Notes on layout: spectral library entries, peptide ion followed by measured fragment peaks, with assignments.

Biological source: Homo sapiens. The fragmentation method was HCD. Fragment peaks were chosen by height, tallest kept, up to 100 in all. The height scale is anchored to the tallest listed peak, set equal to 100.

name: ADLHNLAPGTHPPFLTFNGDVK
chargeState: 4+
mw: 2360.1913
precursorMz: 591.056
mz: [120.08,388.71,664.34,768.43,318.68,735.37,393.19,480.77,445.25,813.92,110.07,930.48,538.30,246.18,365.19,1234.65,134.04,354.20,270.07,551.26,532.27,679.34,191.07,945.51,780.39,847.45,129.10,431.25,331.69,221.13,960.53,734.36,435.15,455.27,342.18,147.11,347.18,617.83,989.47,833.43,345.68,380.19,662.36,287.10,310.16,289.14,418.23,375.18,427.27,251.15,904.48,565.30,437.21,417.14,948.49,805.41,593.30,556.31,465.74,648.31,262.12,832.43,636.35,1137.59,172.07,412.22,1352.71,345.16,490.24,288.08,525.30,252.11,691.33,903.99,577.27,1381.65,1001.52,249.12,198.09,173.06,890.48,622.30,706.36,130.09,436.74,549.32,777.41,819.45,436.23,127.05,647.32,459.26,472.25,478.28,630.67,434.17,761.39,314.19,677.36,817.42]
y: [100,49,45,43,40,38,36,36,34,33,33,33,31,30,30,30,24,23,23,23,23,22,22,21,21,20,20,19,18,17,17,16,14,14,13,13,13,13,12,12,12,11,10,10,10,10,10,9,9,9,9,9,9,9,9,9,9,8,8,8,8,8,8,8,8,7,7,7,7,7,7,7,7,7,7,7,7,6,6,6,6,6,6,6,6,6,6,6,6,6,6,6,6,6,6,6,5,5,5,5]
ann: ["immonium F",null,"b6",null,null,"b7","internal PGTH",null,null,"y15^2","immonium H",null,null,"y2","internal LHN","y11",null,null,null,"b5","y5","y6",null,null,"y7",null,"y1-18",null,null,null,null,null,null,"internal PPFL","internal PPF","y1",null,"y11^2",null,null,null,null,null,"internal NGD",null,null,"y4",null,null,null,null,null,"b4",null,null,"y15-17^2",null,"internal PPFLT",null,null,null,"b8","a6","y10",null,null,null,null,"internal PGTHP",null,null,null,null,null,null,null,null,null,null,null,null,null,null,"y1-17",null,null,null,null,"internal HNLA",null,"b6-17","internal PFLT",null,"internal LHNL",null,"internal FNGD",null,null,"y12-18^2",null]
P(correct): 99%

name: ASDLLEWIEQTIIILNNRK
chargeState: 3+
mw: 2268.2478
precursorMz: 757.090
mz: [274.10,870.55,820.98,1341.78,644.39,256.09,1084.68,942.04,359.19,1212.75,885.50,727.94,983.64,387.19,429.21,671.41,531.30,159.09,272.18,201.12,243.13,1031.62,484.28,229.12,215.14,316.13,1454.86,367.20,677.40,199.18,230.25,500.27,834.39,882.44,876.48,937.52,159.08,210.03,454.23,187.11,417.26,187.14,472.28,227.18,342.16,753.39,1324.77,558.26,671.90,200.14,341.15,229.15,918.54,385.21,771.40,288.13,1323.76,866.47,213.16,342.20,597.36,787.37,213.09,228.13,316.16,169.10,742.46,1274.76,606.88,185.16,300.17,175.12,241.16,901.51,242.15,815.40,751.36,728.96,812.96,715.41,371.19,294.18,540.25,173.13,936.50,212.10,744.39,1013.54,567.31,774.41,1198.61,1052.46,591.29,601.31,853.53,314.17,696.34,258.11,657.32,1326.77]
y: [100,80,63,56,54,52,51,48,42,42,40,40,39,35,28,26,25,24,22,22,18,17,17,16,16,16,15,15,15,14,13,13,13,13,12,12,12,12,12,12,11,11,11,11,7,7,6,6,6,6,6,6,6,6,5,5,5,5,5,5,5,5,5,5,5,5,5,5,5,5,5,4,4,4,4,4,4,4,4,4,4,4,4,4,4,4,4,4,4,4,4,4,4,4,4,4,4,4,4,4]
ann: ["b3","y7","y13^2","y11","y5","b3-18","y9","y15^2","a4","y10","y14^2","y12^2","y8","b4","internal LEW",null,"y4","immonium W","internal WI-28","internal DL-28","internal LE",null,null,"internal DL","internal TI","internal EW","y12",null,null,"internal LL-28",null,"b5",null,null,"y14-18^2",null,"b2",null,null,null,"y3","internal TI-28",null,"internal LL",null,null,"y11-17",null,null,"internal LN-28",null,null,null,null,null,"internal EW-28","y11-18",null,null,"internal DLL",null,null,null,"internal LN",null,null,null,null,"y10^2",null,"internal WI",null,null,null,null,"b7",null,null,null,null,"internal IEQ",null,null,null,null,null,null,null,null,null,null,null,null,null,"y7-17",null,null,"internal EQ",null,null]
P(correct): 99%

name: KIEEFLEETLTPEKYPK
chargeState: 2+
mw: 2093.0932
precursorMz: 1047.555
mz: [376.15,465.20,213.09,761.42,136.08,244.17,1334.69,253.12,277.12,1333.69,407.23,129.10,249.12,355.20,862.47,185.09,120.08,475.22,1447.77,1205.64,1076.60,760.43,518.26,233.13,1038.55,925.97,975.55,390.20,535.32,251.10,1594.83,1018.51,348.16,261.12,1232.65,519.25,647.34,1850.95,279.10,889.47,447.23,226.16,1315.69,1316.68,227.10,147.11,447.18,983.51,619.34,916.97,500.27,243.13,406.16,1119.57,732.42,368.14,939.41,912.48,917.96,564.27,1834.00,1559.80,371.23,278.12,1091.53,1102.44,358.16,634.34,197.16,1214.63,353.22,1187.63,1723.89,752.32,186.09,213.12,267.12,259.09,687.30,797.34,1270.52,911.98,1687.88,1832.95,456.24,974.51,1402.57,1560.77,1104.51,539.21,215.14,629.33,1339.55,1385.54,330.14,1101.94,372.18,303.18,1087.95,1204.62]
y: [100,100,80,47,47,44,37,37,32,32,27,26,22,20,19,18,18,17,15,15,15,15,14,14,14,13,13,12,12,12,12,11,11,11,11,10,10,10,10,10,9,9,9,9,9,8,8,8,7,7,7,7,7,7,6,6,6,6,6,6,6,5,5,5,5,5,5,5,5,5,5,5,5,4,4,4,4,4,4,4,4,4,4,4,4,4,4,4,4,4,4,4,4,4,4,4,4,3,3,3]
ann: [null,null,null,"y6","immonium Y","y2","y11",null,"internal EF","b11","y3","y1-18","internal EF-28","internal PEK","y7",null,"immonium F",null,"y12","y10","y9","b6","internal PEKY","internal YP-28","p-18^2","b15^2","y8","y3-17","y4",null,"y13","b8",null,"internal YP","b10","internal IEEF","b5","b15",null,"b7",null,"y2-18","b11-18","b11-17","internal PE","y1",null,"y16^2",null,"b15-18^2","b4","internal IE","internal EEF","b9",null,null,null,null,"y15-18^2",null,null,null,"b3",null,null,null,null,null,null,"b10-18","b3-18","y10-18","y14",null,null,null,null,"internal EE",null,null,null,null,"b14",null,"internal TPEK",null,null,null,null,null,"internal TL","b5-18",null,null,null,null,"internal IEE",null,null,null]
P(correct): 99%

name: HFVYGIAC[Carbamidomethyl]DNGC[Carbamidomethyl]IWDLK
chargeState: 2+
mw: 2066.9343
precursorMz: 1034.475
mz: [285.13,366.19,257.14,384.20,1351.58,717.37,1684.75,260.20,1783.79,1521.66,561.30,1243.74,622.37,788.41,547.27,1522.70,1280.55,1624.79,537.31,1005.48,1025.48,375.22,1394.59,253.13,175.12,627.38,604.29,689.38,147.11,1131.07,1507.64,1808.79,1991.98,891.45,1281.53,1303.59,415.20,948.43,1123.54,1216.61,1686.74,996.51,1092.39,1809.76,1003.48,159.09,186.12,1245.73,927.94,1465.69,988.46,1264.67,201.12,870.42,1000.17,921.43,214.12,627.29,263.10,614.46,429.22,554.30,618.31,599.30,842.87,171.11,226.12,708.37,674.38,202.08,181.10,143.12,204.13,562.31,423.76,220.11,433.46,299.17,302.11,296.37,259.52,187.98,183.08]
y: [100,69,59,52,49,40,39,37,33,33,32,25,23,21,21,21,21,20,19,19,19,16,16,15,15,13,9,9,8,8,8,8,7,7,7,7,7,7,7,7,7,7,6,6,6,6,6,6,6,6,6,6,5,5,5,5,5,5,5,5,5,5,4,4,4,4,4,4,4,4,4,4,4,4,4,4,4,4,4,4,3,3,2]
ann: ["b2","b3-18","a2","b3","y11","b6","y14","y2",null,"y13","y4",null,null,"b7","b4",null,"y10",null,null,"y8","p-18^2","y3",null,null,null,null,"b5","a6","y1",null,"b13",null,null,"y7",null,null,"internal IWD","b8",null,null,null,null,null,null,null,"immonium W",null,null,null,null,"y8-17",null,null,null,null,null,null,null,null,null,null,null,null,null,"y14^2","internal GI",null,null,"y5",null,null,"internal GI-28",null,null,null,null,null,null,"internal WD",null,null,null,null]
P(correct): 99%